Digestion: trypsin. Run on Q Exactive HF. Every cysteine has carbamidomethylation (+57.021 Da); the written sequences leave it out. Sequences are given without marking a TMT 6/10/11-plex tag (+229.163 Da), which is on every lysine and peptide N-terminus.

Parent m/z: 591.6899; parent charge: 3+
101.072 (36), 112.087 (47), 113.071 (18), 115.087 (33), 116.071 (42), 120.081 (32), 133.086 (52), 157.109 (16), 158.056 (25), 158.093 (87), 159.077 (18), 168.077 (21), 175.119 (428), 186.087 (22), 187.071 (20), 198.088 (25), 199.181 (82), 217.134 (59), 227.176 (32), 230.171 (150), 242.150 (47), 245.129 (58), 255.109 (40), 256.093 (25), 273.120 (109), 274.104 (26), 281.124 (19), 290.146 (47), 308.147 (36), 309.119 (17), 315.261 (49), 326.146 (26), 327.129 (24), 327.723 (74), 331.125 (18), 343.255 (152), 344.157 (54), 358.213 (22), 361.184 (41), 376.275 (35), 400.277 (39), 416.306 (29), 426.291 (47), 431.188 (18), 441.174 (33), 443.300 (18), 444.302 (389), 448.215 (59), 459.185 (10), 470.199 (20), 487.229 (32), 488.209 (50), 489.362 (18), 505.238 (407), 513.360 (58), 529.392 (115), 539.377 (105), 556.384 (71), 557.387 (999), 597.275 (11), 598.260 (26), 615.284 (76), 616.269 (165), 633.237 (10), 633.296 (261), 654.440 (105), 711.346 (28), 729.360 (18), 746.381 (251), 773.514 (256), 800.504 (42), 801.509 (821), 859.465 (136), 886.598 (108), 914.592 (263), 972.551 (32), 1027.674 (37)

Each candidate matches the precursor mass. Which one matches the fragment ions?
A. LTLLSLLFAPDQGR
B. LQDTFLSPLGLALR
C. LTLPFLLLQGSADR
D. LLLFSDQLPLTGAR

Option C. The counts of b and y ions that match are 4 for A, 2 for B, 16 for C and 2 for D.

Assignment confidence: almost certain, 99%
Assigned peaks: Imm-Q = 101.072; Imm-R-NH3 = 112.087; Imm-F = 120.081; y1-H2O = 157.109; y1-NH3 = 158.093; SA internal = 159.077; y1 = 175.119; QG internal = 186.087; AD internal = 187.071; LL-CO internal = 199.181; PF-CO internal = 217.134; LL internal = 227.176; whole tag = 230.171; LQ internal = 242.150; PF internal = 245.129; SAD-H2O internal = 256.093; y2-NH3 = 273.120; SAD internal = 274.104; y2 = 290.146; y6-H2O++ = 308.147; a1 = 315.261; GSAD internal = 331.125; b1 = 343.255; y3-NH3 = 344.157; LPF internal = 358.213; y3 = 361.184; a2 = 416.306; b2-H2O = 426.291; y4-NH3 = 431.188; b2 = 444.302; y4 = 448.215; y5-H2O = 487.229; y5-NH3 = 488.209; y5 = 505.238; a3 = 529.392; b3-H2O = 539.377; b3 = 557.387; y6-H2O = 615.284; y6-NH3 = 616.269; y6 = 633.296; b4 = 654.440; y7-NH3 = 729.360; y7 = 746.381; a5 = 773.514; b5 = 801.509; y8 = 859.465; a6 = 886.598; b6 = 914.592; y9 = 972.551; b7 = 1027.674